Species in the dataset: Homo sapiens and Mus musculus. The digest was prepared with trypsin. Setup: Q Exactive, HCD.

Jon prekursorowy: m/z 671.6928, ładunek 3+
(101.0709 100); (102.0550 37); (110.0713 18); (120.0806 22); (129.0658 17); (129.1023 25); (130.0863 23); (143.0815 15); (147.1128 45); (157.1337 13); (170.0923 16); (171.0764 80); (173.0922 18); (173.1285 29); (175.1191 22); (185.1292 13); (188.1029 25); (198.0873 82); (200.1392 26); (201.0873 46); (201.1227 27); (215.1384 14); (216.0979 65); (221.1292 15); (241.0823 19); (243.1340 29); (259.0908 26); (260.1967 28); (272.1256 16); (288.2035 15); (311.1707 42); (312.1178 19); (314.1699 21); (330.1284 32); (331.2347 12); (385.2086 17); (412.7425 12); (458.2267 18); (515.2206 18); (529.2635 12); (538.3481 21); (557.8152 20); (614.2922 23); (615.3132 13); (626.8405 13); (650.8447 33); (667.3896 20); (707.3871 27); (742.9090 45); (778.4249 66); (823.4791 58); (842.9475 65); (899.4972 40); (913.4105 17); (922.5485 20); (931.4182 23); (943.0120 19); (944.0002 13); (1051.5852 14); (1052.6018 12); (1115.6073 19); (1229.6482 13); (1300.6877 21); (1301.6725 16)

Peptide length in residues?
The peptide has 19 residues.

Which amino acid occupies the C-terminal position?
Lysine, i.e. K.

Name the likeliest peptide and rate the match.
{"(+57.02)-ASLEAAIADAEQRGELAIK": "85%"}

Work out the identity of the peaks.
147.1128  y1+ +K
260.1967  y2+ +I
331.2347  y3+ +A
557.8152  y10++
1229.6482  y11+ +D
1300.6877  y12+ +A
650.8447  y12++
707.3871  y13++ +I
742.9090  y14++ +A
778.4249  y15++ +A
842.9475  y16++ +E
899.4972  y17++ +L
943.0120  y18++ +S
129.0658  b1+ +(+57.02)-A
216.0979  b2+ +S
458.2267  b4+ +LE
529.2635  b5+ +A
129.1023  y1-H2O+
130.0863  y1-NH3+
198.0873  b2-H2O+
311.1707  b3-H2O+
101.0709  a1+
188.1029  a2+
143.0815  internal AA
157.1337  internal AI-CO
173.0922  internal EA-CO
173.1285  internal SL-CO
185.1292  internal AI
201.0873  internal EA
201.1227  internal SL
215.1384  internal LE-CO
243.1340  internal LE
272.1256  internal EAA
314.1699  internal LEA
385.2086  internal LEAA
102.0550  imm E

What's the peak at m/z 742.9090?
m/z 742.9090 is assigned as y14++, that is, the last 14 residues (AIADAEQRGELAIK), charge 2+.